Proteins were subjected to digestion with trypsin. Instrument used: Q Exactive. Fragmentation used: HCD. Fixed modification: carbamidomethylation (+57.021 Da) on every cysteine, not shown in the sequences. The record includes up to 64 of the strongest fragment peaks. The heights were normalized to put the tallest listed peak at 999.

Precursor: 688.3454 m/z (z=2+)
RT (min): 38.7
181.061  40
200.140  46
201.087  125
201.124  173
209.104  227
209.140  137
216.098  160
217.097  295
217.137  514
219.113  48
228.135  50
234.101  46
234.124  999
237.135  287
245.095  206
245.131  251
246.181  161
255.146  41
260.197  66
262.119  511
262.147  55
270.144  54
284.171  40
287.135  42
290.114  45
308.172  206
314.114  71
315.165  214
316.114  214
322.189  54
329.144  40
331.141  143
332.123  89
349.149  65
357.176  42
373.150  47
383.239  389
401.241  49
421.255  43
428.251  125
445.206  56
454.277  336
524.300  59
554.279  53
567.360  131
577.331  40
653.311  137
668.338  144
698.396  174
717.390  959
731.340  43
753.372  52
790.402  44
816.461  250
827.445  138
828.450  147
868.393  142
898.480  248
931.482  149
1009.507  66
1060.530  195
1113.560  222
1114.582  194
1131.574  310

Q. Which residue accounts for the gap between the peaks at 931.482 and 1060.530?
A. Delta = 129.048; match: glutamate (E) (residue mass 129.043).

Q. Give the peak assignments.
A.
ion	m/z
a2	217.137
b2	245.131
y2	262.147
AED internal	316.114
PTSA internal	357.176
b4	445.206
y7	717.390
y8	816.461
y9	931.482
y10	1060.530
y11-H2O	1113.560
y11	1131.574

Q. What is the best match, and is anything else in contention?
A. MLAEDVPTSAVSR
How sure: good, 90%
Alternatives: none in contention
Further peaks fit a co-eluting peptide: NFSQAEMIAHVK (2+, m/z 687.85): y2 246.181, b2 262.119, b3 349.149, y3 383.239, y4 454.277, y5 567.360, y7 827.445, y8 898.480